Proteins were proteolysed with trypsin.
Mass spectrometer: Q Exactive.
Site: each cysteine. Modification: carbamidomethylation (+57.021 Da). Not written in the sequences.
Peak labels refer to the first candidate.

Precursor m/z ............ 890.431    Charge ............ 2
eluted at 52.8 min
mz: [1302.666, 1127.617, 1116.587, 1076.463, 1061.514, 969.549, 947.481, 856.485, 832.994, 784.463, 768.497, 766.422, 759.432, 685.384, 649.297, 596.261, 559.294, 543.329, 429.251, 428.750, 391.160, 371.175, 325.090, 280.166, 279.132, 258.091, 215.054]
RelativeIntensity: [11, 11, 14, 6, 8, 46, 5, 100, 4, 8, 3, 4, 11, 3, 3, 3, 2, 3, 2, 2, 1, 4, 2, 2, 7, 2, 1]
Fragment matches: y5+ 543.33, y9+ 969.55, y10+ +F 1116.59, y12+ +GE 1302.67, b3+ +NEF 391.16, y4-NH3+ 429.25
Interpretation: NEFSGEFPESIPGLTR (fairly high, 90%)
Mods: none; Formula: C79H118N20O27; Calculated mass: 1778.8475 Da; Backbone bonds with an ion: 5 of 15; Measured neutral mass: 1778.847 Da; Stretches of unproven order: N1-F3, G5-E6, P8-I11, P12-R16